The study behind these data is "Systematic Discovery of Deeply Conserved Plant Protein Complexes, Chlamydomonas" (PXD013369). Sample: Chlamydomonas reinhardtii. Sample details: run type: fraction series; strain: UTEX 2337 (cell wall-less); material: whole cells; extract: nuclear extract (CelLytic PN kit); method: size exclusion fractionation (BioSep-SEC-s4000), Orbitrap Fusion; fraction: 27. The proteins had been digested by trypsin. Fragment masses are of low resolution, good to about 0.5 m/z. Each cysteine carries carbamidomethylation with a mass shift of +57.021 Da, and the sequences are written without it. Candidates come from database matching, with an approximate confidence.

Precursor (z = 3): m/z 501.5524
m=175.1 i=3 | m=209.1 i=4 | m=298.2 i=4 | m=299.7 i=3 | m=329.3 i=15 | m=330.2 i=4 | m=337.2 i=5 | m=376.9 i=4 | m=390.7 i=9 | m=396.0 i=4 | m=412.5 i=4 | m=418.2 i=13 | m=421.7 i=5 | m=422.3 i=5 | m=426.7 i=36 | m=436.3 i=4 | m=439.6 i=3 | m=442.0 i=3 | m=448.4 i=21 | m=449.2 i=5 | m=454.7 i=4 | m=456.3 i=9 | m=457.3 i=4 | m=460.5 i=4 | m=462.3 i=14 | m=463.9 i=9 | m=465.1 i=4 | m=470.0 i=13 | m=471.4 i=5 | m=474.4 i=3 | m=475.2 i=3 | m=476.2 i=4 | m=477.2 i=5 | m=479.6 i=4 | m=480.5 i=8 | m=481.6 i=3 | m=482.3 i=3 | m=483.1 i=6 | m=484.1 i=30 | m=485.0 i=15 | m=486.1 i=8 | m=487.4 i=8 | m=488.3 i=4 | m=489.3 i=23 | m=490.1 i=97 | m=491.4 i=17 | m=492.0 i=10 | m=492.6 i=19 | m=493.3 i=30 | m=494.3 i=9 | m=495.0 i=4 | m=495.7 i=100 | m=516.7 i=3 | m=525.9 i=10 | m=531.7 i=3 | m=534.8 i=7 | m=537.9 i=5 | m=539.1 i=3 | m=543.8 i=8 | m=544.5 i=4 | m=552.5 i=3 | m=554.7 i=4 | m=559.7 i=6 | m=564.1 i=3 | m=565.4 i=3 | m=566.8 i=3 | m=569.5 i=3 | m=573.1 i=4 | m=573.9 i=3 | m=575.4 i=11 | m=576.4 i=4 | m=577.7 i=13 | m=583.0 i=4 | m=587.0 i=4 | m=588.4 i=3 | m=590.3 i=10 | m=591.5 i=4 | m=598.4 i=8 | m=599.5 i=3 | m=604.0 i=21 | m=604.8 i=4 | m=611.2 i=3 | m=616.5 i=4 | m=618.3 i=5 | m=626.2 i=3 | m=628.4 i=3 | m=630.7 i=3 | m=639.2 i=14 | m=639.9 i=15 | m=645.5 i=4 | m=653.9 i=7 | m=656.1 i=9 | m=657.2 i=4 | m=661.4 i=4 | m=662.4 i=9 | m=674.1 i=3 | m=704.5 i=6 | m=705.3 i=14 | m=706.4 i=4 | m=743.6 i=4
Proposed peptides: {"QPAGFCHDTAQDR": "99%"}
PTMs: only the fixed ones
Formula: C61H91N21O22S
Calculated mass: 1501.6368 Da
Precursor error: -1.0 ppm
Matched intensity: 34%
Bonds covered: 8 of 12
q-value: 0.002
Stretches of unproven order: Q1-P2, F5-H7, Q11-D12
Peak identities: 175.1: y1+, 390.7: b7-H2O++, 418.2: y3+, 426.7: y11+++, 448.4: b8-H2O++, 484.1: b5-NH3+, 489.3: y4+, 495.7: precursor-H2O+++, 575.4: y9++, 590.3: y5+, 591.5: y5+ isotope, 604.0: y10++, 639.2: y11++, 705.3: y6+, 706.4: y6+ isotope